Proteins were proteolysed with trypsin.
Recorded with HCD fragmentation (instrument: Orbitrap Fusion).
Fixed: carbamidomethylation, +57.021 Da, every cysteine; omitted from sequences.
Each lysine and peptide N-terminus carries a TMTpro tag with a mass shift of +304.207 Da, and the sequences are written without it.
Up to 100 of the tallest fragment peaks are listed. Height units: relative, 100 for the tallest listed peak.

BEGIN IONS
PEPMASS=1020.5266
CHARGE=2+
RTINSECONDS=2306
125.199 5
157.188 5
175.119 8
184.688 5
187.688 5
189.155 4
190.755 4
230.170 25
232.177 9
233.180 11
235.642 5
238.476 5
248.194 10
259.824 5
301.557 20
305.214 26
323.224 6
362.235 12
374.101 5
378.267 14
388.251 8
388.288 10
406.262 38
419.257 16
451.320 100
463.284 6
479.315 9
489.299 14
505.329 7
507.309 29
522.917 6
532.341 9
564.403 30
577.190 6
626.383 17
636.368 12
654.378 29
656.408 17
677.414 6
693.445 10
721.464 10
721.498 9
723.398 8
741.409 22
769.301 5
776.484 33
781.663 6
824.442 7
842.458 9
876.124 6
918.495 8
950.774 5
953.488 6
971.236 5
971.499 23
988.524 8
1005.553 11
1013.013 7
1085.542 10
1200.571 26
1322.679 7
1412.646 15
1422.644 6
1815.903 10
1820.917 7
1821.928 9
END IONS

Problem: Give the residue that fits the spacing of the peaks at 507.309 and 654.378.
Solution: The peaks are 147.069 apart, matching phenylalanine (F) with residue mass 147.068.

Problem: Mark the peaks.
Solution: 451.320 is y1; 406.262 is b1; 776.484 is y4-CH4SO; 564.403 is y2; 654.378 is b3; 507.309 is b2; 1200.571 is b8; 305.214 is intact tag; 971.499 is b6; 741.409 is b4; 626.383 is a3; 1412.646 is b10-CH4SO; 378.267 is a1; 489.299 is b2-H2O; 636.368 is b3-H2O; 1005.553 is y6-CH4SO; 1085.542 is b7; 693.445 is y3; 479.315 is a2; 842.458 is b5; 723.398 is b4-H2O; 988.524 is p-CH4SO++; 1322.679 is y9-CH4SO; 824.442 is b5-H2O; 953.488 is b6-H2O

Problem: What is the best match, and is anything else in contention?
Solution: TTFSTENDM(+15.99)EIK
P(correct): 99%

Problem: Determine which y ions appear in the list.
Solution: y1, y2 and y3.

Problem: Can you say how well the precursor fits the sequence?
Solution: That is an error of +0.4 ppm, since the calculated m/z is 1020.5262.